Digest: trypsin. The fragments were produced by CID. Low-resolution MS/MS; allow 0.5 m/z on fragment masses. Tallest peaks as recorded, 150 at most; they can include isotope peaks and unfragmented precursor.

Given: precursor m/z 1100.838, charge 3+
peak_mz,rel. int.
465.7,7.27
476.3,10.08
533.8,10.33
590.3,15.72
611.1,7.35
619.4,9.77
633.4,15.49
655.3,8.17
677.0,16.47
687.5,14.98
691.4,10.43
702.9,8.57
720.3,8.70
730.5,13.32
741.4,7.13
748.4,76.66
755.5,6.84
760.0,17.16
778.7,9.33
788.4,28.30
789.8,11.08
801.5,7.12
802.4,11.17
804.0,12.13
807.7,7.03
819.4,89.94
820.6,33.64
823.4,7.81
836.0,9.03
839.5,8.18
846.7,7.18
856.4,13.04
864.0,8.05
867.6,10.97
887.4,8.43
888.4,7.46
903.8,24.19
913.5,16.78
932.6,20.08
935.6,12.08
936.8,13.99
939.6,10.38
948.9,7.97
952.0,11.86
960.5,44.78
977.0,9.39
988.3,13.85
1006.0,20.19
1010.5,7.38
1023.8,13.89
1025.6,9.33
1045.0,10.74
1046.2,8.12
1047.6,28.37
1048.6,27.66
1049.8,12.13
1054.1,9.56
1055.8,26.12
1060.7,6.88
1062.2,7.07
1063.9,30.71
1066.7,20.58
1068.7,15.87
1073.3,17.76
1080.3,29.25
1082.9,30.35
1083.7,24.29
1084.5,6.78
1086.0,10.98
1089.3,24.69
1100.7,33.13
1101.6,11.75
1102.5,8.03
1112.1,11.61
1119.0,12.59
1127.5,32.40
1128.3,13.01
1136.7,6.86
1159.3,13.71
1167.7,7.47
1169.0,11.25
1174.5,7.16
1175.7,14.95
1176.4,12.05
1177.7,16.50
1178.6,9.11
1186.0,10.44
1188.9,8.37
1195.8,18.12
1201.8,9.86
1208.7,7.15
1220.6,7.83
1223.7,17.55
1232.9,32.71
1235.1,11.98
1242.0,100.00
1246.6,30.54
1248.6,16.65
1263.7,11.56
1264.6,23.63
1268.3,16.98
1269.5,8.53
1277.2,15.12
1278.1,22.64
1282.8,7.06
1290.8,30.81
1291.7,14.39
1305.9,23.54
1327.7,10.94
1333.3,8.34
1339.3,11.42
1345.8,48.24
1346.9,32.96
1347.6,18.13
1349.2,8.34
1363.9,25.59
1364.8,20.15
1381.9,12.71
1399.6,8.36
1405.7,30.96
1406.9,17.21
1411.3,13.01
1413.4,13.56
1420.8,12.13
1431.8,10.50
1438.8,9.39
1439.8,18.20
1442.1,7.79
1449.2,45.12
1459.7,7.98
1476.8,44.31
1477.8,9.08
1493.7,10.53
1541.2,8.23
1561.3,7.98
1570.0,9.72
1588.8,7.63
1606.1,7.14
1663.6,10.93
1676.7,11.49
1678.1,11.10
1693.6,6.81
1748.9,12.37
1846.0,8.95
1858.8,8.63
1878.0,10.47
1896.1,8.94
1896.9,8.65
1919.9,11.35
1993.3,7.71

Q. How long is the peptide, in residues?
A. A total of 31 residues.

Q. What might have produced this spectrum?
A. EPSLHEIFIESVGEGAEADDQDIAGTNAEEK
How sure: confident

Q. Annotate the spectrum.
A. y4 at 476.3 | y5 at 590.3 | y6 at 691.4 | y7 at 748.4 | b7-H2O at 788.4 | y8-H2O at 801.5 | y8-NH3 at 802.4 | y8 at 819.4 | y8 M+1 at 820.6 | y17++ at 867.6 | y9 at 932.6 | b18++ at 948.9 | y19++ at 960.5 | b19++ at 1006.0 | y10 at 1047.6 | b20++ at 1063.9 | b9 at 1066.7 | b21++ at 1127.5 | a10 at 1167.7 | y23++ at 1174.5 | y11 at 1175.7 | b10-H2O at 1177.7 | b10-H2O M+1 at 1178.6 | b10 at 1195.8 | b23-H2O++ at 1232.9 | b23++ at 1242.0 | b11-H2O at 1264.6 | b24++ at 1277.2 | b11 at 1282.8 | y12 at 1290.8 | y12 M+1 at 1291.7 | b25++ at 1305.9 | b12 at 1381.9 | y13 at 1405.7 | y13 M+1 at 1406.9 | b27++ at 1413.4 | b13-H2O at 1420.8 | b13 at 1438.8 | y14-NH3 at 1459.7 | y14 at 1476.8 | y14 M+1 at 1477.8 | y15-NH3 at 1588.8 | y16 at 1676.7 | b18 at 1896.1 | b18 M+1 at 1896.9 | y19 at 1919.9

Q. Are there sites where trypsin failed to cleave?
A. None present.

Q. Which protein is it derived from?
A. ABC-2 type transport system ATP-binding protein (SAMN02745229_03652, A0A1M6E3P2, Butyrivibrio fibrisolvens), residues 294 to 324.